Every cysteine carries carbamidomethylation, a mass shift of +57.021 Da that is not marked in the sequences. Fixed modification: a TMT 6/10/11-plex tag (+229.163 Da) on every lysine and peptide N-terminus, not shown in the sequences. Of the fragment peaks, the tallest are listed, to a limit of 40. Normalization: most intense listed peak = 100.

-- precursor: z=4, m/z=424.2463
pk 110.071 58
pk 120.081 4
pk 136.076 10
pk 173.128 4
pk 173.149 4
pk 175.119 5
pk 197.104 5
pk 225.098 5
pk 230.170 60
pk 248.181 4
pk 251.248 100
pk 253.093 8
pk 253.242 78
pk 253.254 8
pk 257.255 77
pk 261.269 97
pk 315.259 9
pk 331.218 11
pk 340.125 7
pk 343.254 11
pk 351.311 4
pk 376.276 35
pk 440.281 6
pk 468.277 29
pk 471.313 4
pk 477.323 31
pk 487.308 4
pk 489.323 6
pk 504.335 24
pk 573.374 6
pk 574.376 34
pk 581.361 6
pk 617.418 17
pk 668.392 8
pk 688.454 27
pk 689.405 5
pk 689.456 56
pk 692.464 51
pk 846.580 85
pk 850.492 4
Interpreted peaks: [(376.276, "y1"), (477.323, "y2"), (574.376, "y3"), (689.405, "y4"), (331.218, "b1"), (468.277, "b2"), (581.361, "b3"), (668.392, "b4"), (850.492, "b6-H2O"), (440.281, "a2"), (340.125, "internal SHD"), (110.071, "immonium H"), (230.170, "whole tag")]
Hits:
  THLSLSHDPTK - 0.99
Chemical formula: C69[13C]8H126N18[15N]2O22 | Mass error: -0.2 ppm | Explained intensity: 29% | Bond coverage: 8 of 10 | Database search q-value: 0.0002 | Protein: C-1-tetrahydrofolate synthase, cytoplasmic (MGAL_10B025990, A0A8B6GBK5) | Observed mass: 1692.956 Da | Stretches of unproven order: L5-H7

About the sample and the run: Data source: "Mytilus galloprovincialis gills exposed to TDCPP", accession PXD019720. The sample originates from Mytilus galloprovincialis. Cleavage enzyme: trypsin. Analysis was carried out on LTQ Orbitrap Elite.